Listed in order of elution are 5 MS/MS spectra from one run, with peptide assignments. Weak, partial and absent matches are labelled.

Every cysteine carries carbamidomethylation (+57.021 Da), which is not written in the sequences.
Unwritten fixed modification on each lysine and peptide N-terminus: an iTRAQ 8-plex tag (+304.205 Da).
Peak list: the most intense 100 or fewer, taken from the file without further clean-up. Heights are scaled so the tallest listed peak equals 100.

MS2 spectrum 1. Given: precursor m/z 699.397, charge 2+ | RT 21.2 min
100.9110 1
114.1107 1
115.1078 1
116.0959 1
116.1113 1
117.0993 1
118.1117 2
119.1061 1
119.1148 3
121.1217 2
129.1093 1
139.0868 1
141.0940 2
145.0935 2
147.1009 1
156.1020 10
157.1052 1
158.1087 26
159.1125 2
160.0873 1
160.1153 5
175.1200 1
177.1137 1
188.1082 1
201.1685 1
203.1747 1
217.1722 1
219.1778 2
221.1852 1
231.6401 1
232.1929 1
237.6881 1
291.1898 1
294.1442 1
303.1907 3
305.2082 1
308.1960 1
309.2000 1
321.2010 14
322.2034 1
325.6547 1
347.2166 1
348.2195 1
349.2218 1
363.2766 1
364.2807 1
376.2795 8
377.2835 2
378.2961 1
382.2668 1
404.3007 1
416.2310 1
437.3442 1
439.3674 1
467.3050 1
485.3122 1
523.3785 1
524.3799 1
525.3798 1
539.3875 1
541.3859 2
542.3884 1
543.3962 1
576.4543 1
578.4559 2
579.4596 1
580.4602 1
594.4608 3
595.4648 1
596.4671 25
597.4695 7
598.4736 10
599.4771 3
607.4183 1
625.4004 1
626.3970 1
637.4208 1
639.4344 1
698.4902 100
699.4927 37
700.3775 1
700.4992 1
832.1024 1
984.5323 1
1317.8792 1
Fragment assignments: none
Leading candidate: no confident match

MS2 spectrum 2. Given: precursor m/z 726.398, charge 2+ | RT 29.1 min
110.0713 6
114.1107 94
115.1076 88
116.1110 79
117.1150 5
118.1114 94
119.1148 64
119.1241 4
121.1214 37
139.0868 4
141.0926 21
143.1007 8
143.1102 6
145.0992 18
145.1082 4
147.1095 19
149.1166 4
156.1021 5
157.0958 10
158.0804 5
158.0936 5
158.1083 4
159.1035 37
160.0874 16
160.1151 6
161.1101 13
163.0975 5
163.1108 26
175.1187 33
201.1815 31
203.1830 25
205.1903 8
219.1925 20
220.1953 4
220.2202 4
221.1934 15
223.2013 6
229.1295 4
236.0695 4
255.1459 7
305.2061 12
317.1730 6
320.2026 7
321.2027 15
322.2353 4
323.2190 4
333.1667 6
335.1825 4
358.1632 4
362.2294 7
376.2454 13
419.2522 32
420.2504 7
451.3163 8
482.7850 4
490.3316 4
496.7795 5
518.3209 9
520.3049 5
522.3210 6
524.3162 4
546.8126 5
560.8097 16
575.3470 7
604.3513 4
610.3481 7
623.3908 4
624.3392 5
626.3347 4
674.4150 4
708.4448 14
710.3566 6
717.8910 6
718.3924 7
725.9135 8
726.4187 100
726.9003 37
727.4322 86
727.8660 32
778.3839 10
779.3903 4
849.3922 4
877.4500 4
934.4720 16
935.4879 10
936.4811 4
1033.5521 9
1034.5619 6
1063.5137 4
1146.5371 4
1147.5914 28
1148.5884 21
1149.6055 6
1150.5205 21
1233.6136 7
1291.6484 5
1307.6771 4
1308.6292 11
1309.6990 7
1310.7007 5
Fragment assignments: 175.12 -> y1, 778.38 -> y8, 877.45 -> y9, 934.47 -> y10, 1033.55 -> y11, 419.25 -> b1, 518.32 -> b2, 575.35 -> b3, 674.42 -> b4, 158.09 -> y1-NH3, 229.13 -> y2-NH3, 490.33 -> a2, 717.89 -> p-NH3^2, 114.11 -> reporter ion, 115.11 -> reporter ion, 116.11 -> reporter ion, 117.12 -> reporter ion, 118.11 -> reporter ion, 119.11 -> reporter ion, 121.12 -> reporter ion, 718.39 -> p-NH3^2 iso1, 779.39 -> y8 iso1, 1034.56 -> y11 iso1
Leading candidate: NVGVGASSMVAR
Est. probability: 70%

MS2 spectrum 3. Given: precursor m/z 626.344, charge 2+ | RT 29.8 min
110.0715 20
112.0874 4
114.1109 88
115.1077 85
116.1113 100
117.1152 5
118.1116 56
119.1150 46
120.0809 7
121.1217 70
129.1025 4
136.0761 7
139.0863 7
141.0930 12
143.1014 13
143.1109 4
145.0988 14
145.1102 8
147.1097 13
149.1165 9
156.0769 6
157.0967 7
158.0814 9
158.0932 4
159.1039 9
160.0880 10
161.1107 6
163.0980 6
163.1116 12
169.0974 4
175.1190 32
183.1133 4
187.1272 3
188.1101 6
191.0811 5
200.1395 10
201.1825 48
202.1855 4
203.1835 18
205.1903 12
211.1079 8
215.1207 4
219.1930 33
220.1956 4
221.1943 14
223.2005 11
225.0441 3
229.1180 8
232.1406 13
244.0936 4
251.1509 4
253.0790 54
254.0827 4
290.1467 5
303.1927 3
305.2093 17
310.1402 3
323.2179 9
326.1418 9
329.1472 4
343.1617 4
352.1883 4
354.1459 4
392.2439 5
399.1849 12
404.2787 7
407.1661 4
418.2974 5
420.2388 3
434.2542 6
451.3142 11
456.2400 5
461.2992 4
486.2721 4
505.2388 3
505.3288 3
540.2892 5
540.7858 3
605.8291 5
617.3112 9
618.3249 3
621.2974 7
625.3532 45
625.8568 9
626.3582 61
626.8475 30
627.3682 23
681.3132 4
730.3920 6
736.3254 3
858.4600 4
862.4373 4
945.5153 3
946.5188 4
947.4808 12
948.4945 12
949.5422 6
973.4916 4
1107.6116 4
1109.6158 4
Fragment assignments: none
Leading candidate: unassigned

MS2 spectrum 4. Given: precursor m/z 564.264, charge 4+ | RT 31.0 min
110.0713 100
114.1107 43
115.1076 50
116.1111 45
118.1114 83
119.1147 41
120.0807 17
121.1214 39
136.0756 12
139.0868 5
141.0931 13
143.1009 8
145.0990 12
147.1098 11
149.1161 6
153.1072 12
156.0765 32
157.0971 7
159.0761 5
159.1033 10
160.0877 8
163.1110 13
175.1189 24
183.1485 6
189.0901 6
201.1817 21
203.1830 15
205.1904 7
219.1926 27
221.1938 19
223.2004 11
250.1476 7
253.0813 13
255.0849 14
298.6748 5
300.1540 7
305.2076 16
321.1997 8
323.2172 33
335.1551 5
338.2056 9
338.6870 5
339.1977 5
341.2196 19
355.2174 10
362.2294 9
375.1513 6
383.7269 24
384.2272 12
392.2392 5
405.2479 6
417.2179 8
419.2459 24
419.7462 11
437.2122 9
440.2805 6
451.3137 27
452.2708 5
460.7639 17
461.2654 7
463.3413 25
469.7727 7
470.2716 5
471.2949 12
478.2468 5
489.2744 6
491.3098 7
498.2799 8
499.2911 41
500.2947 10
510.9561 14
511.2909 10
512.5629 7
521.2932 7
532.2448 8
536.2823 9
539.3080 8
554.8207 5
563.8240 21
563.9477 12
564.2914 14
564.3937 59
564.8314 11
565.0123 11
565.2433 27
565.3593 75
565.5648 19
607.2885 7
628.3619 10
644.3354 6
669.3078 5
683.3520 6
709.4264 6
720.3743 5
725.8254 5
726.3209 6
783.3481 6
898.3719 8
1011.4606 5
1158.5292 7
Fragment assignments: none
Leading candidate: unassigned

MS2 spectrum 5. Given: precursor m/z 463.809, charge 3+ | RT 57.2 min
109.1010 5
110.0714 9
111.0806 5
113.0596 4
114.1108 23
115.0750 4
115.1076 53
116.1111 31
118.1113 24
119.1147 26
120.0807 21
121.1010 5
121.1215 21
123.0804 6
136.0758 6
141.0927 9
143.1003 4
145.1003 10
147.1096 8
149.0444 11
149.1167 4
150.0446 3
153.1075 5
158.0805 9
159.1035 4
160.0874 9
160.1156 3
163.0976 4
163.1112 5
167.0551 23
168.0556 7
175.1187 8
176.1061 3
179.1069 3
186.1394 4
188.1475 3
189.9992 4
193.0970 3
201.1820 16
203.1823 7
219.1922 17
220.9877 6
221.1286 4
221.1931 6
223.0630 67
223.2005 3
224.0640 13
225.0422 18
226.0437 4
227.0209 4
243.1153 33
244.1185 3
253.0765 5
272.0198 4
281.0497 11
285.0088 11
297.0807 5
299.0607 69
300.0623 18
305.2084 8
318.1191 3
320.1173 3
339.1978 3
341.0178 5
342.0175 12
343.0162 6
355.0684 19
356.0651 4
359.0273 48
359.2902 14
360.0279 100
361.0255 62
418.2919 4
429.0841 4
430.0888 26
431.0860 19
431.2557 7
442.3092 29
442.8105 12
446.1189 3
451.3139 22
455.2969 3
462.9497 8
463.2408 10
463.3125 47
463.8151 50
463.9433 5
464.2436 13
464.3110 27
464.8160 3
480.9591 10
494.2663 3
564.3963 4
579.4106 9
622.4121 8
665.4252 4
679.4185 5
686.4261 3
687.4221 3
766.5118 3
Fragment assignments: none
Leading candidate: not identified

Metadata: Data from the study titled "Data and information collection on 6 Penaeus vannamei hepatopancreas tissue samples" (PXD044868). Sample source (organism): Penaeus vannamei. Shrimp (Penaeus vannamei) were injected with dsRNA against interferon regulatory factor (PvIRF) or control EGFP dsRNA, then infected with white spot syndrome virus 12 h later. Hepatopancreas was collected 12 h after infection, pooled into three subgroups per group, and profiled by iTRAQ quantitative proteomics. Conditions of this sample: material: hepatopancreas; treatment: white spot syndrome virus infection; time: 12 h post infection. Enzyme used for proteolysis: trypsin. Acquisition instrument: Q Exactive HF.